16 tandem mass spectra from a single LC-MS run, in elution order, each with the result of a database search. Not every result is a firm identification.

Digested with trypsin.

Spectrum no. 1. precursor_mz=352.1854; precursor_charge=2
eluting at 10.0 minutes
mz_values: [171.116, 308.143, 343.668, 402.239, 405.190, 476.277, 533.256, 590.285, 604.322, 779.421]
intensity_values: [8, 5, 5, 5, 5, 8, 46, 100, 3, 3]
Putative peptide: LGDGVDK (confidence 0.80)
Labelled peaks: y6 590.285 | y5 533.256 | b2 171.116 | prec-NH3++ 343.668

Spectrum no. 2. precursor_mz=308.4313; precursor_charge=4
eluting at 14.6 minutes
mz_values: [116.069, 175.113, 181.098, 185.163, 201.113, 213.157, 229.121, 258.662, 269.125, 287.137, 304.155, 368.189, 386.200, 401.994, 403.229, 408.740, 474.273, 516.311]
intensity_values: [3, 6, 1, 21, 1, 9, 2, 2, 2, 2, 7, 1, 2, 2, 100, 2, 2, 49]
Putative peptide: no confident match

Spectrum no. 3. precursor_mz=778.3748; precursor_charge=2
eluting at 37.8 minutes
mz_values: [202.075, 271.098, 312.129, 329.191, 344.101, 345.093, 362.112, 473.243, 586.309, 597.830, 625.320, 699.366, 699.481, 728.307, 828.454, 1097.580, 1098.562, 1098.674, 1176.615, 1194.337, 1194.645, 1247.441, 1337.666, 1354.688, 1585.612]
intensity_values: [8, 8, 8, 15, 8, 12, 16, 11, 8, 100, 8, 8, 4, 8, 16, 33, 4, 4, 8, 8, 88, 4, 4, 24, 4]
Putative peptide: NSC(cam)PPTAELLGSPGR (confidence 0.90)
Calculated mass: 1554.7460 Da | Cleavages seen: 6 of 14 | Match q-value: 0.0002
Labelled peaks: y12++ 597.830 | y12 1194.645 | y11 1097.580 | y13 1354.688 | b3 362.112 | y8 828.454 | y3 329.191 | b3-NH3 345.093 | y5 473.243 | b3-H2O 344.101 | b7 728.307 | y12-H2O 1176.615 | y13-NH3 1337.666

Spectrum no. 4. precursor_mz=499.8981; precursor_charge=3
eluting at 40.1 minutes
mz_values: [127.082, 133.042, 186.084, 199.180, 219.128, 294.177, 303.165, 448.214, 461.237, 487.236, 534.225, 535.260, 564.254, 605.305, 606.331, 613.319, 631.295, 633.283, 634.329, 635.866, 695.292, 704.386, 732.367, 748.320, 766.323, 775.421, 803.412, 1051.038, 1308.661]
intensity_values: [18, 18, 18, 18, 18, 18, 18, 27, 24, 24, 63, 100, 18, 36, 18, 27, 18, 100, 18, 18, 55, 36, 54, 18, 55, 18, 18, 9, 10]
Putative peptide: DDRFVVAC(cam)SSWR (confidence 0.90)
Calculated mass: 1496.6830 Da | Cleavages seen: 5 of 11 | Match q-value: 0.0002
Labelled peaks: y4 535.260 | b4 534.225 | y6 766.323 | y5 695.292 | b6 732.367 | y10++ 634.329 | y6-H2O 748.320 | b7 803.412 | immonium C(cam) 133.042

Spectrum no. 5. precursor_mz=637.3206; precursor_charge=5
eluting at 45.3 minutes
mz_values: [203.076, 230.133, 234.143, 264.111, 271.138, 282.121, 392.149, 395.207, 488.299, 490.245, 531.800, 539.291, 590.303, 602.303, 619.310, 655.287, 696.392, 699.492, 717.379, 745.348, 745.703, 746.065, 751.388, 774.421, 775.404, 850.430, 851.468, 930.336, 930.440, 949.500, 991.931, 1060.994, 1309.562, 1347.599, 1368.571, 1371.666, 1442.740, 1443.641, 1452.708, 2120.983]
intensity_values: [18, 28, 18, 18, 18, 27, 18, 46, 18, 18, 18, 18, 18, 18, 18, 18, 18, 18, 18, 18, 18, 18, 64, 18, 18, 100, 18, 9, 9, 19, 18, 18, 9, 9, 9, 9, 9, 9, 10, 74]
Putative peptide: GSHLLGGEVVLGGSDPQHYQGNFHYVSISK (confidence 0.90)
Calculated mass: 3181.5581 Da | Cleavages seen: 9 of 29 | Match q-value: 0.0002
Labelled peaks: b9 850.430 | y19 2120.983 | b8 751.388 | b4 395.207 | b3 282.121 | b10 949.500 | y2 234.143 | b3-H2O 264.111 | b11++ 531.800 | y15+++ 602.303 | y6 696.392 | y19++ 1060.994 | y20+++ 745.348 | y27-NH3++ 1442.740

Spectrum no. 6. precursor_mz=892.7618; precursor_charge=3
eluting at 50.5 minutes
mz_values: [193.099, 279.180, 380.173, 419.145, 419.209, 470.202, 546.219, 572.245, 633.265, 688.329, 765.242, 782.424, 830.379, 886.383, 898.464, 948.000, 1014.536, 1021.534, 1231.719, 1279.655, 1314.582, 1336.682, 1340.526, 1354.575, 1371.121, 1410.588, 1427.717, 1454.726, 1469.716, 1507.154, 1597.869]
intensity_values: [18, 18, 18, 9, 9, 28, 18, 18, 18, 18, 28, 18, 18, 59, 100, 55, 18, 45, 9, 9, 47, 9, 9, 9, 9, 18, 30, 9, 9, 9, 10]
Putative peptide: GYENGNFVGPTIISNVKPSMTC(cam)YK (confidence 0.90)
Calculated mass: 2675.2724 Da | Cleavages seen: 6 of 23 | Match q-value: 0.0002
Labelled peaks: y16++ 898.464 | y7 886.383 | y17++ 948.000 | y18++ 1021.534 | y12 1427.717 | y3 470.202 | a2 193.099

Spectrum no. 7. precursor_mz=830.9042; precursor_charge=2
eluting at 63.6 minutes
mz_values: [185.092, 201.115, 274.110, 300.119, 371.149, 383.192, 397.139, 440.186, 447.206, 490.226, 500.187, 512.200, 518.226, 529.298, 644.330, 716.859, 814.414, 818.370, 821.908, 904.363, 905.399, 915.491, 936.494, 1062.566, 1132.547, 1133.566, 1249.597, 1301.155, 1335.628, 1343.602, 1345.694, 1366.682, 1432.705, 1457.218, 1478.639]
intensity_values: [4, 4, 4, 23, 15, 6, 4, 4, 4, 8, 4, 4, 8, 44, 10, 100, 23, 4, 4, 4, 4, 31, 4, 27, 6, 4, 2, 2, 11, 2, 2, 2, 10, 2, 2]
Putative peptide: DIPSDAFTGLDPLGDK (confidence 0.90)
Calculated mass: 1659.7992 Da | Cleavages seen: 7 of 15 | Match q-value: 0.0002
Labelled peaks: y14++ 716.859 | y5 529.298 | y9 915.491 | y10 1062.566 | int(PSD) 300.119 | y13 1335.628 | y6 644.330 | y14 1432.705 | int(PSDAF) 518.226 | int(GLDP) 383.192 | int(PS) 185.092 | prec-H2O++ 821.908 | y11 1133.566

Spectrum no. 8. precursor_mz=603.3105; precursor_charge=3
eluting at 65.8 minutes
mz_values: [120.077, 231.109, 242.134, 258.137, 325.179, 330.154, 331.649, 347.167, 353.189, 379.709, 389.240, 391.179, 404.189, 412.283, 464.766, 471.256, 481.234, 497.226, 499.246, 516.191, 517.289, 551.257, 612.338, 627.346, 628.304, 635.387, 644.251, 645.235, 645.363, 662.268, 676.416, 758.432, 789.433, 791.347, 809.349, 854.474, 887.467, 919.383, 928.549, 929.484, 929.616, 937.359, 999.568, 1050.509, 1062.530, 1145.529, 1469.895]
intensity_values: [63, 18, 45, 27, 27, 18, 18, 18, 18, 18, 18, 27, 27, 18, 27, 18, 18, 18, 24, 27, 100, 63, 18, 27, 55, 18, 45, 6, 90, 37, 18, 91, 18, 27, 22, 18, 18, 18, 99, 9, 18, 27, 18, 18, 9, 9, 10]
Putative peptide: EEFQQFAGLLQAGIEK (confidence 0.90)
Calculated mass: 1806.9152 Da | Cleavages seen: 7 of 15 | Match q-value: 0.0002
Labelled peaks: y5 517.289 | y9 928.549 | y7 758.432 | y6 645.363 | b5 662.268 | b6-H2O 791.347 | y6-H2O 627.346 | b6 809.349 | y3 389.240 | b8-H2O 919.383 | y10 999.568 | b9 1050.509

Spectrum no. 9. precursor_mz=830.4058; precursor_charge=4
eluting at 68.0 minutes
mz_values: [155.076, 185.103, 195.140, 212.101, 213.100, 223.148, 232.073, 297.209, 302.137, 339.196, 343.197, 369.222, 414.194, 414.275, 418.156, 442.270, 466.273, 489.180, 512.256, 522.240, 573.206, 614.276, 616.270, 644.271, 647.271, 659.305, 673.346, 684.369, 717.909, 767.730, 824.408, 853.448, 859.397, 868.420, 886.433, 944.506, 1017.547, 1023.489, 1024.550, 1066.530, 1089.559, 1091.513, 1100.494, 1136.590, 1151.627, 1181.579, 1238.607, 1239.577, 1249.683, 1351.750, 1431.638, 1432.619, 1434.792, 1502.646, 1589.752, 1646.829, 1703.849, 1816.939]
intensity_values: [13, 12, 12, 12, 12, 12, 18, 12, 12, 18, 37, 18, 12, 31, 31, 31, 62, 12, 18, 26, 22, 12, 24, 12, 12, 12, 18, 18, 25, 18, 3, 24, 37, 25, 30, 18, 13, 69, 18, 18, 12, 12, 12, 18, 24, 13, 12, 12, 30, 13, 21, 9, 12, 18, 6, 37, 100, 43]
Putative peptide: GATLVC(cam)AWAEEGADALGPDGQLLHSDAFPPPR (confidence 0.90)
Calculated mass: 3317.5775 Da | Cleavages seen: 14 of 31 | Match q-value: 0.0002
Labelled peaks: y16 1703.849 | y9 1023.489 | y4 466.273 | y17 1816.939 | b4 343.197 | b8 859.397 | y15 1646.829 | b5 442.270 | int(C(cam)AW) 418.156 | y8 886.433 | y11 1249.683 | y8-H2O 868.420 | b14 1431.638 | int(C(cam)A) 232.073 | y3 369.222 | y9++ 512.256 | b7 673.346 | y18++ 944.506 | y10 1136.590 | b15 1502.646 | b3-H2O 212.101

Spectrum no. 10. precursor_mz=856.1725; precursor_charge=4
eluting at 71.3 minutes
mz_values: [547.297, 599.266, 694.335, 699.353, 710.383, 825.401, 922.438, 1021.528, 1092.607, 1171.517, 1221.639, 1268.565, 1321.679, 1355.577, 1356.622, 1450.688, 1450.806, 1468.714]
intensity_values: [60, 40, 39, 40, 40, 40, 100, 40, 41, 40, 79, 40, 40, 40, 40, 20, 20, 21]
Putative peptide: DIPRVEPDVAEVVGYQWLSPSEATEC(cam)FLSK (confidence 0.60)
Labelled peaks: b8 922.438 | b6 710.383 | b9 1021.528 | y10 1171.517 | y11 1268.565 | y24++ 1356.622 | y13 1468.714 | y13-H2O 1450.688

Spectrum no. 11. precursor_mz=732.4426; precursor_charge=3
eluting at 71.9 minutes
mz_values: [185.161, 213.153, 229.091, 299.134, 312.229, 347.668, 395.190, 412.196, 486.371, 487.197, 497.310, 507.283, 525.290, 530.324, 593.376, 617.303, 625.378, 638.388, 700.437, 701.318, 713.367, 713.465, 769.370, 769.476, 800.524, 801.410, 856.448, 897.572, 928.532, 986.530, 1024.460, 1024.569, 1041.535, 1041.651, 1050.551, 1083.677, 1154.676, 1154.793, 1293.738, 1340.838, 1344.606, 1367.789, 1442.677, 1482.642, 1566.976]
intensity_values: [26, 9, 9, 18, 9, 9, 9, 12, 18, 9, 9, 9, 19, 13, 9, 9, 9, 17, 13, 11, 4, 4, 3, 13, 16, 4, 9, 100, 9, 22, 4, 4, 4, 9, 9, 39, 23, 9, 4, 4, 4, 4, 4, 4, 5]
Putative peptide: IVVLGFAGGNIASVPSNLLLLK (confidence 0.90)
Calculated mass: 2194.3089 Da | Cleavages seen: 7 of 21 | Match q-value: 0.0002
Labelled peaks: y8 897.572 | y10 1083.677 | a2 185.161 | int(PSN) 299.134 | y4 486.371 | int(PSNLLL) 638.388 | y7 800.524 | b7 700.437 | b10 928.532 | b3 312.229 | b11-NH3 1024.569

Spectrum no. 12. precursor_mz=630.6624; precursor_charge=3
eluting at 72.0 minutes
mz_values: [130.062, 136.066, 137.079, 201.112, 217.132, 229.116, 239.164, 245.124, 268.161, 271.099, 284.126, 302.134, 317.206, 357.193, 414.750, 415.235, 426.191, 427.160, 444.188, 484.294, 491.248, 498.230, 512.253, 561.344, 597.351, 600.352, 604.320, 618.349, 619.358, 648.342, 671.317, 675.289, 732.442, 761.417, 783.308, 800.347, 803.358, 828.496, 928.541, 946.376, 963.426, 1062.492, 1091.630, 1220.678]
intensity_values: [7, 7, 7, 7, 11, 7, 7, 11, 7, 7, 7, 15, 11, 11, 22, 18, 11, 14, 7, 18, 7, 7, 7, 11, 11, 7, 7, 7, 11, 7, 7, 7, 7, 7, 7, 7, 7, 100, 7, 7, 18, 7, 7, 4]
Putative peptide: DIQQWEYVPLGPFLGK (confidence 0.90)
Calculated mass: 1888.9723 Da | Cleavages seen: 7 of 15 | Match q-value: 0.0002
Labelled peaks: y8 828.496 | y8++ 414.750 | b7 963.426 | int(LGPF) 415.235 | y5 561.344 | b8 1062.492 | b2 229.116 | int(QWE) 444.188 | y6 618.349 | b5 671.317 | b7-NH3 946.376 | b6 800.347

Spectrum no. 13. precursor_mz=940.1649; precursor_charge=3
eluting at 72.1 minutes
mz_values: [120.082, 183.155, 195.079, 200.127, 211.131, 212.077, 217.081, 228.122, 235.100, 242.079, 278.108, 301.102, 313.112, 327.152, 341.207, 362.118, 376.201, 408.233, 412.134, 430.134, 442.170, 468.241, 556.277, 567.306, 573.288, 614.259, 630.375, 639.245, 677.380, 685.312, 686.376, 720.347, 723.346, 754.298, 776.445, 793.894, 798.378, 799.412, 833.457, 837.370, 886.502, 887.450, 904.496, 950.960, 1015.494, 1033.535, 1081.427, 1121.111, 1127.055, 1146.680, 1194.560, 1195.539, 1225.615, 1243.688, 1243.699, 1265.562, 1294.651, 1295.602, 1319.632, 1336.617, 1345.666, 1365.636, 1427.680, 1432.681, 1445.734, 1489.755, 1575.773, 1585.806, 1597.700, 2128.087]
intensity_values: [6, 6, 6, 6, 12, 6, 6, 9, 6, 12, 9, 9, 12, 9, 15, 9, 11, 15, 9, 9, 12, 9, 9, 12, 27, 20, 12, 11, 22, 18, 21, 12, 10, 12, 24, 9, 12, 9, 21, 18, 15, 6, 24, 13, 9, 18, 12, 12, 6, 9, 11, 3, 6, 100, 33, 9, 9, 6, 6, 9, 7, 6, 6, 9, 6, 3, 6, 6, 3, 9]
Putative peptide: NPTLFIFAENDTVIPLEQVSTLTQK (confidence 0.90)
Calculated mass: 2817.4800 Da | Cleavages seen: 7 of 24 | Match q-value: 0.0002
Labelled peaks: y11 1243.688 | y7 776.445 | b8 904.496 | y6 677.380 | b6 686.376 | b7 833.457 | b9 1033.535 | y8-H2O 886.502 | b5-NH3 556.277 | b12-H2O 1345.666 | b8-NH3 887.450 | immonium F 120.082 | b2-NH3 195.079

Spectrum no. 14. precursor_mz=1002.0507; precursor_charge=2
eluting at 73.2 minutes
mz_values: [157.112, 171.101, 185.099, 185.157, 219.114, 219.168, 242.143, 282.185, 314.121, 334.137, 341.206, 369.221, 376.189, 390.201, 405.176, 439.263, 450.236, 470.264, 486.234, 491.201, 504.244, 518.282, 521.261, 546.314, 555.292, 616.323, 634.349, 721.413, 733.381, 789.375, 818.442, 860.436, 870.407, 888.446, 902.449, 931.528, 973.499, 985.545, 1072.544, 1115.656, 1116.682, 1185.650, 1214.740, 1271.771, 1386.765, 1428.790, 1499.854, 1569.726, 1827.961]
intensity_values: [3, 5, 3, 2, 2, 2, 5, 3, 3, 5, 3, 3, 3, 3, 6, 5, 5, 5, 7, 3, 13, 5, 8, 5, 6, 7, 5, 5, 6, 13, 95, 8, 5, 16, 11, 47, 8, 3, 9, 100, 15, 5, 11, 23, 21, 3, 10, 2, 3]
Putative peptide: VAAFDLDGVLALPSIAGAFR (confidence 0.90)
Calculated mass: 2002.0888 Da | Cleavages seen: 8 of 19 | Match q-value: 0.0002
Labelled peaks: y11 1115.656 | y8 818.442 | y9 931.528 | y13 1271.771 | y14 1386.765 | b9 888.446 | b5 504.244 | b8 789.375 | y12 1214.740 | y15 1499.854 | b5-H2O 486.234 | int(AAFD) 405.176 | int(AFD) 334.137 | y7 721.413 | b12 1185.650 | int(FDL) 376.189 | y10-NH3 985.545 | int(AF) 219.114

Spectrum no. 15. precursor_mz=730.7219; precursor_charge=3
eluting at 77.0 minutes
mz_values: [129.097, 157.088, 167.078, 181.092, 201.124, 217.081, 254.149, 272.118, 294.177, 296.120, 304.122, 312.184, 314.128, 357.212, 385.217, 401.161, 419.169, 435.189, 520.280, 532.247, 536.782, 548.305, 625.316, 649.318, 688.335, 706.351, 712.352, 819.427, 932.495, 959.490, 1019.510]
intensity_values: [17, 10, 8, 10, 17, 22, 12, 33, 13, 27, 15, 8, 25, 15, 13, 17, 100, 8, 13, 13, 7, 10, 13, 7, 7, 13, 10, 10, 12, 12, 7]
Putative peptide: GVDIYTGLLSALASVPTLPSES (confidence 0.60)
Labelled peaks: y4 419.169 | y2-H2O 217.081 | y4-H2O 401.161 | int(PTLPSE) 625.316 | b7 706.351 | b9 932.495 | y7-H2O 712.352 | b8 819.427 | b6 649.318 | b7-H2O 688.335

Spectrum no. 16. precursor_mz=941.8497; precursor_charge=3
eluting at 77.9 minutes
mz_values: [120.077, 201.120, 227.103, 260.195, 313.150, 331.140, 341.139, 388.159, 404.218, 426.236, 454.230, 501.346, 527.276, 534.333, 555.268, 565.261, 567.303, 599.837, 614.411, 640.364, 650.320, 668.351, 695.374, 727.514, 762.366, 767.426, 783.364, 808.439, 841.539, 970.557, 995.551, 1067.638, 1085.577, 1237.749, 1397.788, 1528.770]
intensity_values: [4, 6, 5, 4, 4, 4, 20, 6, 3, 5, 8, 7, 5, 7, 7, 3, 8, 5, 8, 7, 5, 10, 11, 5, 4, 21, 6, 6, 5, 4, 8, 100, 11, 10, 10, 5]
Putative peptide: DIPDGATILVGGFGLC(cam)GIPENLIGALLK (confidence 0.90)
Calculated mass: 2822.5252 Da | Cleavages seen: 8 of 27 | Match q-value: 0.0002
Labelled peaks: y10 1067.638 | y12 1237.749 | y13 1397.788 | int(IPEN) 454.230 | b10 995.551 | y10++ 534.333 | y5 501.346 | a2 201.120 | int(PE) 227.103 | y7 727.514 | y8 841.539 | y2 260.195